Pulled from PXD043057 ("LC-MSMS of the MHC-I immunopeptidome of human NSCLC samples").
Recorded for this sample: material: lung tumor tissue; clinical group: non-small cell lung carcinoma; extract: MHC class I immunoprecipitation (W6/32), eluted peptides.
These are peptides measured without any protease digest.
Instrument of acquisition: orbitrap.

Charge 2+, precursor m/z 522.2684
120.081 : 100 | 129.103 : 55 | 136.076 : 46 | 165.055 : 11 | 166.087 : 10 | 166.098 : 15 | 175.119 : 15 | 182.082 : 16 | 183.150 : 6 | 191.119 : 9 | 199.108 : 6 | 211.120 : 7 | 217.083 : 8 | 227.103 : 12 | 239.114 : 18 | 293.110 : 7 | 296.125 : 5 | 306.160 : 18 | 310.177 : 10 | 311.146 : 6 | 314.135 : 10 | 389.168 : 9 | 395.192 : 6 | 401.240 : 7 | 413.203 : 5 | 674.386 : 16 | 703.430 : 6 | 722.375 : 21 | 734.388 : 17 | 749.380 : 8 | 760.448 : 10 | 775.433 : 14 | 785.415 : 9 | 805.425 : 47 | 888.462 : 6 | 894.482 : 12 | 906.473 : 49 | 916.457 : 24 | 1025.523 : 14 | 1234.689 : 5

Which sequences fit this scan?
- HTASILDRM, confident

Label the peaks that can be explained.
906.473 (y8), 805.425 (y7), 306.160 (y2), 239.114 (b2), 734.388 (y6), 894.482 (b8), 211.120 (a2), 888.462 (y8-H2O)

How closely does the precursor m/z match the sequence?
Calc. m/z 522.2688, error -0.7 ppm.